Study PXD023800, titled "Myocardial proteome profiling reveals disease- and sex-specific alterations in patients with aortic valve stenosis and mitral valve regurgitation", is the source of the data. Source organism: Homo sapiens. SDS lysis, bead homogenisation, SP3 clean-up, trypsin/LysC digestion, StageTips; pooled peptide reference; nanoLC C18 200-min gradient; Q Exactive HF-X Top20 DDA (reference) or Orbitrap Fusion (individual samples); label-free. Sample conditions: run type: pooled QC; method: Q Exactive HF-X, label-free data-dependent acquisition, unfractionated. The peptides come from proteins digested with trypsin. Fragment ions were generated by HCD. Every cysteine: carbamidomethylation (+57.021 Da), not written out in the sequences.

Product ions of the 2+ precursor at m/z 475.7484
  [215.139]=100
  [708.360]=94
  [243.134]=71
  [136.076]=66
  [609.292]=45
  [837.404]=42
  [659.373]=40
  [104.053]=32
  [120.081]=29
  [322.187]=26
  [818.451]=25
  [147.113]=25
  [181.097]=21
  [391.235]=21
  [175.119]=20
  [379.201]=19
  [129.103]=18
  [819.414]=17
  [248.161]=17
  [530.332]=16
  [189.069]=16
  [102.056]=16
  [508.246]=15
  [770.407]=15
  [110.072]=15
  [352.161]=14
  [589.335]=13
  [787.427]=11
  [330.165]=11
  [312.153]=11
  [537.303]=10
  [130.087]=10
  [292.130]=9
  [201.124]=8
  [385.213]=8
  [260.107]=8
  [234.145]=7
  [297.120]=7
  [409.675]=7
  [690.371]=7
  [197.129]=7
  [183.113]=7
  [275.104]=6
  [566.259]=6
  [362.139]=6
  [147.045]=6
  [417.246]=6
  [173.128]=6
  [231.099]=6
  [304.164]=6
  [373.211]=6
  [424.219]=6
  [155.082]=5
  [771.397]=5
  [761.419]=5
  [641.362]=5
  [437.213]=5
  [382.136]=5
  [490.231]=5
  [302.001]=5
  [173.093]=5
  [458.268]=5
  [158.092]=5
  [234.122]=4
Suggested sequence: LEVTEMTK
Posterior probability: 99%
Other contenders: nothing close
Molecular formula: C40H71N9O15S
Calculated mass: 949.4790 Da
Mass error: +3.4 ppm
Bonds covered: 7 of 7
Source protein: Titin (TTN, Q8WZ42)
Protein's organism: Homo sapiens
Neutral mass: 949.482 Da
Residues the ladder does not order: none
Fragment annotation:
  [215.139]=100 a2
  [708.360]=94 y6
  [243.134]=71 b2
  [136.076]=66 none
  [609.292]=45 y5
  [837.404]=42 y7
  [659.373]=40 none
  [104.053]=32 Imm-M
  [120.081]=29 none
  [322.187]=26 none
  [818.451]=25 none
  [147.113]=25 y1
  [181.097]=21 none
  [391.235]=21 none
  [175.119]=20 none
  [379.201]=19 y3
  [129.103]=18 y1-H2O
  [819.414]=17 none
  [248.161]=17 y2
  [530.332]=16 none
  [189.069]=16 none
  [102.056]=16 Imm-E
  [508.246]=15 y4
  [770.407]=15 none
  [110.072]=15 none
  [352.161]=14 none
  [589.335]=13 none
  [787.427]=11 none
  [330.165]=11 internal EVT
  [312.153]=11 none
  [537.303]=10 none
  [130.087]=10 y1-NH3
  [292.130]=9 none
  [201.124]=8 internal VT
  [385.213]=8 none
  [260.107]=8 none
  [234.145]=7 none
  [297.120]=7 none
  [409.675]=7 none
  [690.371]=7 none
  [197.129]=7 none
  [183.113]=7 internal VT-H2O
  [275.104]=6 none
  [566.259]=6 none
  [362.139]=6 internal TEM
  [147.045]=6 none
  [417.246]=6 none
  [173.128]=6 internal VT-CO
  [231.099]=6 internal TE
  [304.164]=6 none
  [373.211]=6 none
  [424.219]=6 none
  [155.082]=5 none
  [771.397]=5 none
  [761.419]=5 none
  [641.362]=5 none
  [437.213]=5 none
  [382.136]=5 none
  [490.231]=5 y4-H2O
  [302.001]=5 none
  [173.093]=5 none
  [458.268]=5 none
  [158.092]=5 none
  [234.122]=4 none